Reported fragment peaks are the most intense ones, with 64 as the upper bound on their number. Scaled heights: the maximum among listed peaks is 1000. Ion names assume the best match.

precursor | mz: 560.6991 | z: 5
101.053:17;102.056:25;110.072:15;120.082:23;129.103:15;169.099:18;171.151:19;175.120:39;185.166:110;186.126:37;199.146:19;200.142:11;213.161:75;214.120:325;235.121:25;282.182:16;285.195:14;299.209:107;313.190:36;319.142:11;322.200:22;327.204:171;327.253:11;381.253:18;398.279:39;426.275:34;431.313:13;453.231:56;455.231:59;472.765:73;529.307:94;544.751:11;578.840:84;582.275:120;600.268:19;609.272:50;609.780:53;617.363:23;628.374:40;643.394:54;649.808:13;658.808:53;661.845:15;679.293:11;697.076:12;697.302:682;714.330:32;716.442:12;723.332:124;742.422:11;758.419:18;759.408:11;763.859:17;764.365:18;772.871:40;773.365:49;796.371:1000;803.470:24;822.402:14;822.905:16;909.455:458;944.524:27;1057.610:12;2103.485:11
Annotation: b13^2+ 723.332, y9^2+ 529.307, y10^2+ 578.840, y8^2+ 472.765, y5 643.394, b12^2+ 658.808, b11^2+ M+1 609.780, b11^2+ 609.272, b14^2+ 772.871, y11^2+ 628.374, y1 175.120, y5-H2O^2+ 313.190, b13-H2O^2+ 714.330, y8 944.524, immonium E 102.056, b2 235.121, y5^2+ 322.200, b11-H2O^2+ 600.268, b14-H2O^2+ M+1 764.365, y6 758.419, b14-H2O^2+ 763.859, b15^2+ M+1 822.905, immonium H 110.072, b15^2+ 822.402, b12-H2O^2+ 649.808, y3 431.313, y9 1057.610, b10^2+ 544.751, y13^2+ 742.422
Sequence: HPSQMVHVGDEVEVVVLSVDPDKKR
Est. probability: 0.99
Not ruled out: none found
Modifications: none
Intensity explained: 22%
Residues whose order the peaks leave open: H1-P2, S3-D10, S18-V19, P21-D22

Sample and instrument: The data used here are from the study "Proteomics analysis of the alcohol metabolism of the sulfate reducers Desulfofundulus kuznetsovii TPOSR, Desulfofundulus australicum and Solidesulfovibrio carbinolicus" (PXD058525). The proteins were cleaved with trypsin. Tandem mass spectra were obtained on Orbitrap Exploris 480 by means of HCD fragmentation.